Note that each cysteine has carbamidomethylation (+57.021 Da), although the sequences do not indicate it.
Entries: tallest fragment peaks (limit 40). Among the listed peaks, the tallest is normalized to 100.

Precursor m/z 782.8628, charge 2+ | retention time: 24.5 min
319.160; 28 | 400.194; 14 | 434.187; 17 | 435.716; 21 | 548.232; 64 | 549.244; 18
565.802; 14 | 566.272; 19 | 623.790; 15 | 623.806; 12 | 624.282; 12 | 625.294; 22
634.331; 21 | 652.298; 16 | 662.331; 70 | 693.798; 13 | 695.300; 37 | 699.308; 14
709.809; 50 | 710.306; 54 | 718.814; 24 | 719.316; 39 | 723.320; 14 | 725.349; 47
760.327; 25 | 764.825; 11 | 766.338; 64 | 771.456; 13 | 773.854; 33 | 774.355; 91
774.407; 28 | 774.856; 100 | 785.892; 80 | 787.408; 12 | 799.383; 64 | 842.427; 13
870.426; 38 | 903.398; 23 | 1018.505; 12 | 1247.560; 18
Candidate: DRYNLHAFNDGDK
Confidence in the match: very strong
Modified residues: none; Formula: C67H97N21O23; Intensity explained: 72%; Measured neutral mass: 1563.711 Da
Interpreted peaks:
319.160; 28 y3 | 400.194; 14 b6²⁺ | 434.187; 17 y4 | 435.716; 21 b7²⁺ | 548.232; 64 y5 | 549.244; 18 b4
565.802; 14 none | 566.272; 19 b9²⁺ | 623.790; 15 b10²⁺ | 623.806; 12 none | 624.282; 12 none | 625.294; 22 none
634.331; 21 a5 | 652.298; 16 b11²⁺ | 662.331; 70 b5 | 693.798; 13 none | 695.300; 37 y6 | 699.308; 14 none
709.809; 50 b12²⁺ | 710.306; 54 b12²⁺ isotope | 718.814; 24 none | 719.316; 39 none | 723.320; 14 none | 725.349; 47 y12²⁺
760.327; 25 none | 764.825; 11 none | 766.338; 64 y7 | 771.456; 13 none | 773.854; 33 p-H2O²⁺ | 774.355; 91 p-NH3²⁺
774.407; 28 none | 774.856; 100 p-NH3²⁺ isotope | 785.892; 80 none | 787.408; 12 none | 799.383; 64 b6 | 842.427; 13 a7
870.426; 38 b7 | 903.398; 23 y8 | 1018.505; 12 none | 1247.560; 18 none

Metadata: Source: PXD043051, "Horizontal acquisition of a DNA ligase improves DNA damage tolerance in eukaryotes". Sample from Adineta vaga. Enzyme: trypsin. What were the spectra measured on? timsTOF Pro.